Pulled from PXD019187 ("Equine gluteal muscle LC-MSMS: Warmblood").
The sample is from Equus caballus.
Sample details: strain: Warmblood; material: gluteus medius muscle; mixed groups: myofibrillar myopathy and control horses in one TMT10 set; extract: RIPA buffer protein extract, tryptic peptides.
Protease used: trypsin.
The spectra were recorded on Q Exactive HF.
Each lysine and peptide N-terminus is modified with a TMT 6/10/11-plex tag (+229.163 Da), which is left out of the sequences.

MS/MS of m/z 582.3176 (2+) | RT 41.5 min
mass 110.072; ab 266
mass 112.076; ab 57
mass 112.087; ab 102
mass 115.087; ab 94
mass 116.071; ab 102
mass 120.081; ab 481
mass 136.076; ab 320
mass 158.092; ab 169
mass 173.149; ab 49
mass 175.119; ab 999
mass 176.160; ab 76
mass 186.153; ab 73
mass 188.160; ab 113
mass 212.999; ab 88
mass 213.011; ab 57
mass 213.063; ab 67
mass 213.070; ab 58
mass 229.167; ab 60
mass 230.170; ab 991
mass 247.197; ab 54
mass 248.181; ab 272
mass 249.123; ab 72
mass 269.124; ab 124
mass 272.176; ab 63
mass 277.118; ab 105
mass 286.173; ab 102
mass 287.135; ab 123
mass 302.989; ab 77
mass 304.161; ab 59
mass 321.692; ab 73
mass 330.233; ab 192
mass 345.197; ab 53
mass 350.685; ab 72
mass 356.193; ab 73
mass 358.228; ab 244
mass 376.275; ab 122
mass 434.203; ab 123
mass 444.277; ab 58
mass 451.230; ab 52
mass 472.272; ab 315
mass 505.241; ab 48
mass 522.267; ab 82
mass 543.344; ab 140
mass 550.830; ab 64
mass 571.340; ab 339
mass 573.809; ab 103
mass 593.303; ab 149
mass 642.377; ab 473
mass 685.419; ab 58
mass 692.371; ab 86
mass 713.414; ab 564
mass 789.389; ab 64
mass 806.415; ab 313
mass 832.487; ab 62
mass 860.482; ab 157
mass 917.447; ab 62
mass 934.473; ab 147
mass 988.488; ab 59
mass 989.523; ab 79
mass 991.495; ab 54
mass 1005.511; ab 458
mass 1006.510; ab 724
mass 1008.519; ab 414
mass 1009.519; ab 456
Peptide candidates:
1. QNVAAFER | firm, 99%
Mods: only the fixed ones
Theoretical neutral mass: 1162.6298 Da
Precursor error: -7.8 ppm
Explained intensity: 58%
Backbone bonds with an ion: 7 of 7
Source protein: Coenzyme Q10A (COQ10A, F6UE43)
Residues: 219-226
Organism: Equus caballus
Order not fixed by the main ion series: none
Annotation:
mass 110.072; ab 266; assignment ?
mass 112.076; ab 57; assignment ?
mass 112.087; ab 102; assignment R-NH3 immonium
mass 115.087; ab 94; assignment ?
mass 116.071; ab 102; assignment ?
mass 120.081; ab 481; assignment F immonium
mass 136.076; ab 320; assignment ?
mass 158.092; ab 169; assignment y_1-NH3
mass 173.149; ab 49; assignment ?
mass 175.119; ab 999; assignment y_1
mass 176.160; ab 76; assignment ?
mass 186.153; ab 73; assignment ?
mass 188.160; ab 113; assignment ?
mass 212.999; ab 88; assignment ?
mass 213.011; ab 57; assignment ?
mass 213.063; ab 67; assignment ?
mass 213.070; ab 58; assignment ?
mass 229.167; ab 60; assignment ?
mass 230.170; ab 991; assignment intact tag
mass 247.197; ab 54; assignment ?
mass 248.181; ab 272; assignment ?
mass 249.123; ab 72; assignment internal-FE-CO
mass 269.124; ab 124; assignment ?
mass 272.176; ab 63; assignment ?
mass 277.118; ab 105; assignment internal-FE
mass 286.173; ab 102; assignment ?
mass 287.135; ab 123; assignment y_2-NH3
mass 302.989; ab 77; assignment ?
mass 304.161; ab 59; assignment y_2
mass 321.692; ab 73; assignment ?
mass 330.233; ab 192; assignment a_1
mass 345.197; ab 53; assignment ?
mass 350.685; ab 72; assignment ?
mass 356.193; ab 73; assignment internal-NVAA
mass 358.228; ab 244; assignment b_1
mass 376.275; ab 122; assignment ?
mass 434.203; ab 123; assignment y_3-NH3
mass 444.277; ab 58; assignment a_2
mass 451.230; ab 52; assignment y_3
mass 472.272; ab 315; assignment b_2
mass 505.241; ab 48; assignment y_4-NH3
mass 522.267; ab 82; assignment y_4
mass 543.344; ab 140; assignment a_3
mass 550.830; ab 64; assignment ?
mass 571.340; ab 339; assignment b_3
mass 573.809; ab 103; assignment prec-NH3++
mass 593.303; ab 149; assignment y_5
mass 642.377; ab 473; assignment b_4
mass 685.419; ab 58; assignment a_5
mass 692.371; ab 86; assignment y_6
mass 713.414; ab 564; assignment b_5
mass 789.389; ab 64; assignment y_7-NH3
mass 806.415; ab 313; assignment y_7
mass 832.487; ab 62; assignment a_6
mass 860.482; ab 157; assignment b_6
mass 917.447; ab 62; assignment ?
mass 934.473; ab 147; assignment ?
mass 988.488; ab 59; assignment ?
mass 989.523; ab 79; assignment b_7
mass 991.495; ab 54; assignment ?
mass 1005.511; ab 458; assignment ?
mass 1006.510; ab 724; assignment ?
mass 1008.519; ab 414; assignment ?
mass 1009.519; ab 456; assignment ?